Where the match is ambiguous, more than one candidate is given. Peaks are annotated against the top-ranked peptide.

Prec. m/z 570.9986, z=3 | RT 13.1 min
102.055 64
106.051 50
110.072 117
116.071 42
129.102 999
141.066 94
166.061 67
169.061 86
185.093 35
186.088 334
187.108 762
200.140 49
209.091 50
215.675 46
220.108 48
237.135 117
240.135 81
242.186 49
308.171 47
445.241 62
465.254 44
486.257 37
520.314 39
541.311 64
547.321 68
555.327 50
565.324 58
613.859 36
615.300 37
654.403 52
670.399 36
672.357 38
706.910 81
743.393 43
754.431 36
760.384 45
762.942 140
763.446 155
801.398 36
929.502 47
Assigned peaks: 187.108 (y2+ +PA); 672.357 (y6+); 801.398 (y7+ +E); 929.502 (y8+ +K); 465.254 (y8++); 706.910 (y12++); 763.446 (y13++ +L); 547.321 (y14+++ +N); 186.088 (b2+ +AN); 555.327 (b5+ +LKQ); 654.403 (b6+ +V); 520.314 (b9++ +KKE); 762.942 (b13++); 169.061 (b2-NH3+); 754.431 (b13-NH3++); 565.324 (precursor-NH3+++); 242.186 (int LK); 486.257 (int EVKE); 102.055 (imm(E))
Peptide call: ANLKQVKKEVKEEPA
Confidence in the match: 99%
Modifications: none | Error: +3.7 ppm | Intensity explained: 50% | Bonds covered: 9 of 14 | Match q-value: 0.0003 | Observed mass: 1709.974 Da | Residues the ladder does not order: K4-Q5, V10-E13, P14-A15

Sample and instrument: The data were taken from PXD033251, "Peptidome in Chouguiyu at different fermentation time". The sample analysed here came from Siniperca chuatsi. Recorded for this sample: material: fermented fish (Chouguiyu); treatment: spontaneous fermentation; time: 8 days fermentation; extract: peptide extract (0.01 M HCl, ethanol deproteinised). Data were acquired on peptides that had not been treated with a protease. Acquisition: HCD on Q Exactive HF.